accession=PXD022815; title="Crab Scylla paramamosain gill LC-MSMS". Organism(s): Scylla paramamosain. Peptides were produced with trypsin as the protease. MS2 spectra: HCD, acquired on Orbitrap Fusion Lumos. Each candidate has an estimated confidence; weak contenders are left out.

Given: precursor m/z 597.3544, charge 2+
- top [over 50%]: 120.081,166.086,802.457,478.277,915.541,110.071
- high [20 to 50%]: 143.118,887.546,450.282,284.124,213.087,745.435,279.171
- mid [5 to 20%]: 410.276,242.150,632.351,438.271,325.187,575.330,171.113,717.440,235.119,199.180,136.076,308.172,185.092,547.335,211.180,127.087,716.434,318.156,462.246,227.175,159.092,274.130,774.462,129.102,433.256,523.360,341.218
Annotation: 110.071 [Imm-H], 120.081 [Imm-F], 143.118 [a2], 166.086 [y1], 171.113 [b2], 199.180 [int. LL-CO], 227.175 [int. LL], 235.119 [int. HP], 242.150 [b3], 279.171 [y2], 308.172 [int. AVH], 325.187 [int. PGLG], 341.218 [b4], 438.271 [int. PGLGL], 450.282 [a5], 478.277 [b5], 547.335 [a6], 575.330 [b6], 632.351 [b7], 716.434 [y7], 717.440 [a8], 745.435 [b8], 774.462 [a9], 802.457 [b9], 887.546 [a10], 915.541 [b10]
Sequence: GIAVHPGLGLLF
ID confidence: 0.99
Mods: none
Chemical formula: C58H92N14O13
Calculated mass: 1192.6968 Da
Mass error: -2.2 ppm
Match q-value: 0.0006
Protein: Nidogen (O3P69_001683, A0AAW0V3S5)
Residues: 1404-1415
Protein's organism: Scylla paramamosain
Specificity: one end was not made by the enzyme
Order not shown by the fragments: G1-I2